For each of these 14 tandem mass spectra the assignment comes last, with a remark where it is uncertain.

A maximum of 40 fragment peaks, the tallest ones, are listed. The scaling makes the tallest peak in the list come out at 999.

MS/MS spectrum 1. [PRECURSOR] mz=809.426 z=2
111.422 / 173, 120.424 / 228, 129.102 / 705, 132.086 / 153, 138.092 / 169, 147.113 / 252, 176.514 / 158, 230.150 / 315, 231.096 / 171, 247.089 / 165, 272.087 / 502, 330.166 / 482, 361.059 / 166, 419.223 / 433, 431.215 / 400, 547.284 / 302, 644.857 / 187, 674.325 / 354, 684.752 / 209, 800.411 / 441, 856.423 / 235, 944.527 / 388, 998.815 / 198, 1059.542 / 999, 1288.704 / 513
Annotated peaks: 147.113 -> y1 +K, 419.223 -> y4 +GTN, 547.284 -> y5 +Q, 944.527 -> y9, 1059.542 -> y10 +D, 1288.704 -> y12 +TK, 644.857 -> y12^2, 231.096 -> b2 +[+27.9949]-TT, 330.166 -> b3 +V, 431.215 -> b4 +T, 674.325 -> b6 +KD, 129.102 -> y1-H2O, 800.411 -> precursor-H2O^2, 230.150 -> internal TK
Shortlist: {"[+27.9949]-TTVTKDGLNLQGTNK": "85%", "none of these": "15%"}
Intensity explained: 72%

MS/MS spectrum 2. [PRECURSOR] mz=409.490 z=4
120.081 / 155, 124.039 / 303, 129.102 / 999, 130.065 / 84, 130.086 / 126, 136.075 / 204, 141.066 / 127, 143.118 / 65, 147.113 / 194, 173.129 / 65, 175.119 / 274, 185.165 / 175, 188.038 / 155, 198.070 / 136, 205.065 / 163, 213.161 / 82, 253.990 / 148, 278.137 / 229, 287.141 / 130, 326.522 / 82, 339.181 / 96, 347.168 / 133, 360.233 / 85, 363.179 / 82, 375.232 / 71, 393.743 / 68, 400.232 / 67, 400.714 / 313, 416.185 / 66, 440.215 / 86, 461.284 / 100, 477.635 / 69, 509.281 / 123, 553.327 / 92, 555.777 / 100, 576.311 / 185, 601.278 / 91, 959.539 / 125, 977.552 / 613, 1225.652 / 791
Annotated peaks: 147.113 -> y1 +K, 509.281 -> y4 +PH[+57.0215]A, 977.552 -> y9, 326.522 -> y9^3, 553.327 -> y10^2 +K, 477.635 -> y13^3 +VII, 205.065 -> b2 +GM[+15.9949], 129.102 -> y1-H2O, 130.086 -> y1-NH3, 959.539 -> y9-H2O, 141.066 -> b2-CH4SO, 363.179 -> internal PH[+57.0215]A
Shortlist: {"GM[+15.9949]VIIKPGSVKPH[+57.0215]AK": "40%", "none of these": "60%"}

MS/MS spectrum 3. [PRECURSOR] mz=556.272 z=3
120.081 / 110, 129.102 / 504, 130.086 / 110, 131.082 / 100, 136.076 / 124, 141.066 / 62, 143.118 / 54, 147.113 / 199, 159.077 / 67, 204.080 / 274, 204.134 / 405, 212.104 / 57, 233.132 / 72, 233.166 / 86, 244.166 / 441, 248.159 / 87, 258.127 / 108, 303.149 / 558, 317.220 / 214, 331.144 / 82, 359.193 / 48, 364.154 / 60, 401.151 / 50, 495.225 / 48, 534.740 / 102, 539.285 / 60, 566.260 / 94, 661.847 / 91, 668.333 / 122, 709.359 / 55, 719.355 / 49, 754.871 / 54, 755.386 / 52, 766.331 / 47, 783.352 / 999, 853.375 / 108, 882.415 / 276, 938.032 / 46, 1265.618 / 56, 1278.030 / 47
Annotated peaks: 147.113 -> y1 +K, 244.166 -> y2 +P, 359.193 -> y3 +D, 719.355 -> y13^2, 754.871 -> y14^2 +A, 159.077 -> b2 +GT, 129.102 -> y1-H2O, 130.086 -> y1-NH3, 141.066 -> b2-H2O, 212.104 -> b3-H2O, 131.082 -> a2
Shortlist: {"GTADAGEHIVD[+57.0215]GKDPK": "10%", "GTADAGEH[+57.0215]IVDGKDPK": "10%", "GTADAGE[+57.0215]HIVDGKDPK": "10%", "none of these": "70%"}
The peaks do not settle the modification site.

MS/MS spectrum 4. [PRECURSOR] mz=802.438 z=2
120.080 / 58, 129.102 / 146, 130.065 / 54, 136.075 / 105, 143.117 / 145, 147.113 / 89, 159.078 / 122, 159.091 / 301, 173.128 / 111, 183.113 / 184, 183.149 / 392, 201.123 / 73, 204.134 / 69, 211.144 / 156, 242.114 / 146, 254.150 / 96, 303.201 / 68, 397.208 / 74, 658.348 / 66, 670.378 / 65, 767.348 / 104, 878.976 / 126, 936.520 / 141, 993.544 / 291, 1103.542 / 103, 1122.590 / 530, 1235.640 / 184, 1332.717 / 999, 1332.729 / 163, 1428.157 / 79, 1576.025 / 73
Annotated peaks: none made
Shortlist: no reliable match

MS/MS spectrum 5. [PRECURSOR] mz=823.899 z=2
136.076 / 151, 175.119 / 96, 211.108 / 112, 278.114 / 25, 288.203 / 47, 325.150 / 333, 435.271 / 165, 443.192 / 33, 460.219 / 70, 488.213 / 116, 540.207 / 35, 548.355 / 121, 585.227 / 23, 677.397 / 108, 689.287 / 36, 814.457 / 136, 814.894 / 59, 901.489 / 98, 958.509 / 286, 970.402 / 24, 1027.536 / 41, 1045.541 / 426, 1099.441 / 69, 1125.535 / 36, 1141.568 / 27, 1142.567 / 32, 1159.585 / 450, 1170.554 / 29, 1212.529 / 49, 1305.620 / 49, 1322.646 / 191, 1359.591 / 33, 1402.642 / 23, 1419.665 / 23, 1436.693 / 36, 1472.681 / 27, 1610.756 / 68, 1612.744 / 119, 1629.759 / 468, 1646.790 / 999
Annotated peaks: 175.119 -> y1 +R, 288.203 -> y2 +L, 435.271 -> y3 +F, 548.355 -> y4 +I, 677.397 -> y5 +E, 814.457 -> y6 +H, 901.489 -> y7 +S, 958.509 -> y8 +G, 1045.541 -> y9 +S, 1159.585 -> y10 +N, 1322.646 -> y11 +Y, 1436.693 -> y12 +N, 211.108 -> b2 +LN[-17.0265], 325.150 -> b3 +N, 488.213 -> b4 +Y, 689.287 -> b6 +NS, 970.402 -> b9 +GSH, 1099.441 -> b10 +E, 1212.529 -> b11 +I, 1359.591 -> b12 +F, 1472.681 -> b13 +L, 1027.536 -> y9-H2O, 1141.568 -> y10-H2O, 1142.567 -> y10-NH3, 1305.620 -> y11-NH3, 1419.665 -> y12-NH3, 585.227 -> b5-NH3, 460.219 -> a4, 814.894 -> precursor-H2O^2, 1646.790 -> precursor, 278.114 -> internal NY, 136.076 -> immonium Y
Shortlist: {"LN[-17.0265]NYNSGSHEIFLR": "65%", "LNN[-17.0265]YNSGSHEIFLR": "10%", "none of these": "25%"}
The peaks do not settle the modification site.

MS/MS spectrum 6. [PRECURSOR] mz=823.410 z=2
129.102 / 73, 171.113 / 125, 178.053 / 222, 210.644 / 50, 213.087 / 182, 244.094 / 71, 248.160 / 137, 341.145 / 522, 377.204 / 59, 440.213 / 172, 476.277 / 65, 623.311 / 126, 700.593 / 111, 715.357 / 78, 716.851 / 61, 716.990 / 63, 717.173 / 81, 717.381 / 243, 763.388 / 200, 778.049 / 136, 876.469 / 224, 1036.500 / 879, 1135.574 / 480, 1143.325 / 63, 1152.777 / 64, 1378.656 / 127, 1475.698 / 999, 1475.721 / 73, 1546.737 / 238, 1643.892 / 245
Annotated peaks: 248.160 -> y2 +TK, 377.204 -> y3 +E, 476.277 -> y4 +V, 763.388 -> y7 +S[+27.9949]AT, 876.469 -> y8 +I, 1036.500 -> y9 +C[+57.0215], 1135.574 -> y10 +V, 1378.656 -> y12 +DQ, 1475.698 -> y13 +P, 1546.737 -> y14 +A, 171.113 -> b2 +VA, 129.102 -> y1-H2O, 623.311 -> y11-H2O^2, 213.087 -> internal PD, 244.094 -> internal DQ, 341.145 -> internal PDQ, 440.213 -> internal PDQV
Shortlist: {"VAPDQVC[+57.0215]IS[+27.9949]ATVETK": "60%", "VAPDQVC[+57.0215]ISAT[+27.9949]VETK": "30%"}
The peaks do not settle the modification site.

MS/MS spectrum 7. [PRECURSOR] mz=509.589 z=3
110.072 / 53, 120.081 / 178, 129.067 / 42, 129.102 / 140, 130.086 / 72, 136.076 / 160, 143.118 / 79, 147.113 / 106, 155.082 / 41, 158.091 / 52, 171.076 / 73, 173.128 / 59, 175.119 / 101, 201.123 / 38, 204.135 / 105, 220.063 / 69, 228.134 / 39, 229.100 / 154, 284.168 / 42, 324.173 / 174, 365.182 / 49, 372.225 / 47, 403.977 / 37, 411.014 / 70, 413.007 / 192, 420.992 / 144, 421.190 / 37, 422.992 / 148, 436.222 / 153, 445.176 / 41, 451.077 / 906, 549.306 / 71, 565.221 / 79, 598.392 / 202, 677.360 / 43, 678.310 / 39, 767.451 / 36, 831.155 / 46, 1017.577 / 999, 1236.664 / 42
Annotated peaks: 147.113 -> y1 +K, 365.182 -> y3 +AM[+15.9949], 436.222 -> y4 +A, 549.306 -> y5 +I, 677.360 -> y6 +Q, 129.067 -> b1 +[+57.0215]-A, 565.221 -> b5, 678.310 -> b6 +L, 129.102 -> y1-H2O, 130.086 -> y1-NH3, 372.225 -> y4-CH4SO, 136.076 -> immonium Y
Shortlist: {"[+57.0215]-ASEYGLATQIAAM[+15.9949]K": "70%", "ASE[+57.0215]YGLATQIAAM[+15.9949]K": "20%", "none of these": "10%"}
The peaks do not settle the modification site.

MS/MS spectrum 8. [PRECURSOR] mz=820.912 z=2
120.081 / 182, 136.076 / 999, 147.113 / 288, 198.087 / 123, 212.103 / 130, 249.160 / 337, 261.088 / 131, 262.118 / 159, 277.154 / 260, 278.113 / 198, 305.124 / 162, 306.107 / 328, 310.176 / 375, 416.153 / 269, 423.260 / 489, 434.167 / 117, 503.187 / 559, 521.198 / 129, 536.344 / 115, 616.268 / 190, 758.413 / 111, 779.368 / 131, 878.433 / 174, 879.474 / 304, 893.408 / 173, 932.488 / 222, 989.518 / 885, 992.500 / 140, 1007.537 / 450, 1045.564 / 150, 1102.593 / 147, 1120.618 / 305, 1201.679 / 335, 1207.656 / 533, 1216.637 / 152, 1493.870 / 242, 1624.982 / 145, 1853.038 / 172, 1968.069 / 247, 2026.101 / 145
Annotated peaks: 147.113 -> y1 +K, 310.176 -> y2 +Y, 423.260 -> y3 +L, 536.344 -> y4 +I, 879.474 -> y7 +DDL, 1007.537 -> y8 +Q, 1120.618 -> y9 +L, 1207.656 -> y10 +S, 306.107 -> b2 +[+27.9949]-NY, 434.167 -> b3 +Q, 521.198 -> b4 +S, 989.518 -> y8-H2O, 416.153 -> b3-H2O, 503.187 -> b4-H2O, 616.268 -> b5-H2O, 278.113 -> a2, 249.160 -> internal LY-CO, 277.154 -> internal LY, 136.076 -> immonium Y
Shortlist: {"[+27.9949]-NYQSLQDDLILYK": "85%", "none of these": "15%"}
Intensity explained: 67%

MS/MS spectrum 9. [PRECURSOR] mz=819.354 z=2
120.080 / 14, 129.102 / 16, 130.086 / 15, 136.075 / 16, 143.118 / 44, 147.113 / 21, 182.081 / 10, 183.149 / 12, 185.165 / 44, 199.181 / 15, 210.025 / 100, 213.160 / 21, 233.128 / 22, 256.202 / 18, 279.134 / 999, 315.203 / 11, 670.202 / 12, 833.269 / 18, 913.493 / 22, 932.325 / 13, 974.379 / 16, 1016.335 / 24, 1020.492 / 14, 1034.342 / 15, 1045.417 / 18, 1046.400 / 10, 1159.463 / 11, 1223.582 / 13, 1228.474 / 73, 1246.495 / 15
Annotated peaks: 182.081 -> y1 +Y, 279.134 -> y2 +P, 1159.463 -> b10, 1246.495 -> b11 +S, 1228.474 -> b11-H2O, 120.080 -> immonium F, 136.075 -> immonium Y
Shortlist: {"NFSNASYIDM[+15.9949]SIPY": "35%", "none of these": "65%"}

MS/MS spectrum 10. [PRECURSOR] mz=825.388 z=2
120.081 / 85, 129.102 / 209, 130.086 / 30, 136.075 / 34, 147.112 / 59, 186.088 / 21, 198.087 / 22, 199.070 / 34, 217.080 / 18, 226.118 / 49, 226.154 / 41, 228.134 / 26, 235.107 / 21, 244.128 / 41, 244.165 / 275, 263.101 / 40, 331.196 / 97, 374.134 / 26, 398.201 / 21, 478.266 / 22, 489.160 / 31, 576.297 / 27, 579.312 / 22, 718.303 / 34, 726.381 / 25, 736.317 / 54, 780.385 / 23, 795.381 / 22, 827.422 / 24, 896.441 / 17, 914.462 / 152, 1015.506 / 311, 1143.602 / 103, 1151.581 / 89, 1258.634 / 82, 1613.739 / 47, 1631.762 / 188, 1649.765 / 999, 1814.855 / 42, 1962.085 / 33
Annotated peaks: 147.112 -> y1 +K, 244.165 -> y2 +P, 331.196 -> y3 +S, 478.266 -> y4 +F, 579.312 -> y5 +T, 726.381 -> y6 +F, 827.422 -> y7 +T, 914.462 -> y8 +S, 1015.506 -> y9 +T, 1143.602 -> y10 +K, 1258.634 -> y11 +D, 263.101 -> b2 +[+27.9949]-FS, 736.317 -> b6, 129.102 -> y1-H2O, 130.086 -> y1-NH3, 226.154 -> y2-H2O, 896.441 -> y8-H2O, 374.134 -> b3-H2O, 489.160 -> b4-H2O, 718.303 -> b6-H2O, 235.107 -> a2, 1649.765 -> precursor, 199.070 -> internal SE-H2O, 217.080 -> internal SE, 244.128 -> internal DK, 120.081 -> immonium F
Shortlist: {"[+27.9949]-FSEDKTSTFTFSPK": "70%", "FS[+27.9949]EDKTSTFTFSPK": "20%", "none of these": "10%"}
The peaks do not settle the modification site.

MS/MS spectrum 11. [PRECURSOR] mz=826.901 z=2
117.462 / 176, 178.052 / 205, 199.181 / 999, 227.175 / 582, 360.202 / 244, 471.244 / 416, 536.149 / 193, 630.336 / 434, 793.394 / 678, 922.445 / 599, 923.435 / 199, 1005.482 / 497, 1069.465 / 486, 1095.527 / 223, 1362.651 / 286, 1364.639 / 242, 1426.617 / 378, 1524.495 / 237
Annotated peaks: none made
Shortlist: no peptide assigned

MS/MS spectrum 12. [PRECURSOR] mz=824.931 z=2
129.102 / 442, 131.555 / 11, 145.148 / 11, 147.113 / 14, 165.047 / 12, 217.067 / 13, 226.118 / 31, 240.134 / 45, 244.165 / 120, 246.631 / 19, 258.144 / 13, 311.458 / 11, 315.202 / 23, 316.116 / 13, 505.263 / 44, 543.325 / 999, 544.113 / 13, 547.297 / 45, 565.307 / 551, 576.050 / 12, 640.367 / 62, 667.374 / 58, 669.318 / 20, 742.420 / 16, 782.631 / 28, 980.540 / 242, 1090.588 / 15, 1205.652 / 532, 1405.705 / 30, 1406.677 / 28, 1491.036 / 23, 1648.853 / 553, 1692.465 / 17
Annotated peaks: 147.113 -> y1 +K, 244.165 -> y2 +P, 315.202 -> y3 +A, 640.367 -> y6 +PVE, 980.540 -> y10, 1205.652 -> y12 +PQ, 667.374 -> y13^2 +K, 316.116 -> b3 +[+27.9949]-SAE, 669.318 -> b6 +KPQ, 1405.705 -> b14, 129.102 -> y1-H2O, 1090.588 -> y11-H2O, 1648.853 -> precursor, 240.134 -> internal PAA
Shortlist: {"[+27.9949]-SAEKPQPAATPVEAPK": "25%", "S[+27.9949]AEKPQPAATPVEAPK": "15%", "none of these": "60%"}
The peaks do not settle the modification site.

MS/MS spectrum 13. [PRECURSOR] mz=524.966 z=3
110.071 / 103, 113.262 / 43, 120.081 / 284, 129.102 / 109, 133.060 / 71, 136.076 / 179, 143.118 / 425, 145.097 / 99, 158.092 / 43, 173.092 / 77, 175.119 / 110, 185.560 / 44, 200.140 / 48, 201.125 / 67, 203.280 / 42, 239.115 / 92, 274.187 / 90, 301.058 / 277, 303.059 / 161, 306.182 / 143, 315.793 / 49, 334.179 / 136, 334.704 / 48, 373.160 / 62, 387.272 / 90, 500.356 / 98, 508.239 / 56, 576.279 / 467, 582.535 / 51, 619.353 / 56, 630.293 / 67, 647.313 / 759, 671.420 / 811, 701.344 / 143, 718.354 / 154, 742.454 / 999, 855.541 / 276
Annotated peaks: 175.119 -> y1 +R, 274.187 -> y2 +V, 387.272 -> y3 +I, 500.356 -> y4 +I, 671.420 -> y6 +GN, 742.454 -> y7 +A, 855.541 -> y8 +I, 334.179 -> b2 +[+57.0215]-IY, 576.279 -> b5 +GGQ, 647.313 -> b6 +A, 718.354 -> b7 +A, 158.092 -> y1-NH3, 630.293 -> b6-NH3, 143.118 -> a1, 306.182 -> a2, 136.076 -> immonium Y
Shortlist: {"[+57.0215]-IYGGQAAIAGNIIVR": "75%", "none of these": "25%"}

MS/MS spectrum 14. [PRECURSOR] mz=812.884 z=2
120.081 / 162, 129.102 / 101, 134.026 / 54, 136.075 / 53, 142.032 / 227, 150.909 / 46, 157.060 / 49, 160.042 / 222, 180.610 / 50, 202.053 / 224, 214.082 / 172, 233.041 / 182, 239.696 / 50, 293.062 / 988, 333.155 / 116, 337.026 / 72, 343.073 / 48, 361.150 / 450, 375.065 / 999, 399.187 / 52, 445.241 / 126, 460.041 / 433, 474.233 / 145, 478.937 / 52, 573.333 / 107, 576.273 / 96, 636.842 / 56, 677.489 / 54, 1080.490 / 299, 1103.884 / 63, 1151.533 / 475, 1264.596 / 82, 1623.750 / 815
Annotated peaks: 445.241 -> y4, 573.333 -> y5 +K, 1080.490 -> y10, 1151.533 -> y11 +A, 576.273 -> y11^2, 1264.596 -> y12 +I, 157.060 -> b1 +[+27.9949]-Q, 214.082 -> b2 +G, 361.150 -> b3 +F, 474.233 -> b4 +I, 129.102 -> y1-H2O, 333.155 -> a3, 120.081 -> immonium F, 136.075 -> immonium Y
Shortlist: {"[+27.9949]-QGFIAGGDYDKPNSK": "90%"}
Intensity explained: 34%

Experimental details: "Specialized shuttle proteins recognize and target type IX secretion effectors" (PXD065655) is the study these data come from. Sample species: Flavobacterium johnsoniae. Cells cross-linked with DSSO, lysed in DDM, anti-GFP agarose pull-down, short SDS-PAGE stacking, in-gel trypsin digest; nanoLC C18 50 cm, Q Exactive Plus, data-dependent top-10 HCD, label-free quantification. Enzymatic digestion was performed using trypsin. Acquisition was done on Q Exactive Plus. Peaks come from MaxQuant's processed lists, in which most multiply charged fragments are given as 1+.